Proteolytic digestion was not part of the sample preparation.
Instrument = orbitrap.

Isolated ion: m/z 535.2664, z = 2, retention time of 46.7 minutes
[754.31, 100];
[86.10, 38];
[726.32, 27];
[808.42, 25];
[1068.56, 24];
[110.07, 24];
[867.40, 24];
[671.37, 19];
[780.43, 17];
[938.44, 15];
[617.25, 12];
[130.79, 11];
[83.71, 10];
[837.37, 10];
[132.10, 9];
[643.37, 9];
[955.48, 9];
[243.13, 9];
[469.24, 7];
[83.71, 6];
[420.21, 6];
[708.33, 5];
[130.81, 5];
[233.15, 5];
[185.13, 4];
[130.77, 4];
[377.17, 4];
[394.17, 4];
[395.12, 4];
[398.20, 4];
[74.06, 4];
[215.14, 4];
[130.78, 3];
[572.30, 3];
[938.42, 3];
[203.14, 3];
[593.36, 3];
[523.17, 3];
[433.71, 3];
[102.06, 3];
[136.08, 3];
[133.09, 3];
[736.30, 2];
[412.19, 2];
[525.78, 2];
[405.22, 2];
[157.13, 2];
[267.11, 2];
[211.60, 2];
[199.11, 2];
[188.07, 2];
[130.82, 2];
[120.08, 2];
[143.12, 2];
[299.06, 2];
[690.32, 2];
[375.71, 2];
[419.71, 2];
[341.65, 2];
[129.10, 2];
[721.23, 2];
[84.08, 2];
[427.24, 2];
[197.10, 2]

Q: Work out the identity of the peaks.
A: y1 +L 132.10 | y2 +A 203.14 | b5 617.25 | b6 +H 754.31 | b7 +I 867.40 | b8 +A 938.44 | y2-H2O 185.13 | b6-H2O 736.30 | a1 74.06 | a6 726.32 | imm. L/I 86.10 | imm. E 102.06 | imm. H 110.07

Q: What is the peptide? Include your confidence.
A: TRDEDHIAL (95%)

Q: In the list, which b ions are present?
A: b5, b6, b7 and b8.

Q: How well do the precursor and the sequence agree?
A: The expected m/z is 535.2673, making the error -1.6 ppm.